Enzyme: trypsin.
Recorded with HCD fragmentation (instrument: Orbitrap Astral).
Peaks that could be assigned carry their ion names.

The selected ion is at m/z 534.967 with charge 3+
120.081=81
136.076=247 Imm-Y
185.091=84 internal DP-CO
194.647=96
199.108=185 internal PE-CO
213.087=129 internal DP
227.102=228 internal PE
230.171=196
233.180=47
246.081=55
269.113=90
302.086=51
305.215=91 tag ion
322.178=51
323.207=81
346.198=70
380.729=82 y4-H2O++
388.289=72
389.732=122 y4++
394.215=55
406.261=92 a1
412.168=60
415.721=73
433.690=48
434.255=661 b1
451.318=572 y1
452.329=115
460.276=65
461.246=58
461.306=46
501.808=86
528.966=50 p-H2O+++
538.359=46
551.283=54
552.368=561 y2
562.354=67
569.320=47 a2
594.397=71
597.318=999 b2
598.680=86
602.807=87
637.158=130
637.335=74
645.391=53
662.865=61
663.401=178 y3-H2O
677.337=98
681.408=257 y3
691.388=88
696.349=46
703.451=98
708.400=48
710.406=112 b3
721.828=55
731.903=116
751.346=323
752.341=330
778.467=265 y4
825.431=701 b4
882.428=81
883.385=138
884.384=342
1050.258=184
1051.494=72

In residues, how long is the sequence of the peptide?
Residues: 8.

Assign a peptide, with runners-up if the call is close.
[TMTpro]-EYIDPETK[TMTpro]
How sure: 99%

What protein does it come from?
Casein kinase I isoform gamma-1 (CSNK1G1, Q9HCP0), residues 193 to 200; the same sequence is also encoded elsewhere (other genes: 2).

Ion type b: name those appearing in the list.
b1, b2, b3 and b4.

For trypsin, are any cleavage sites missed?
No missed sites.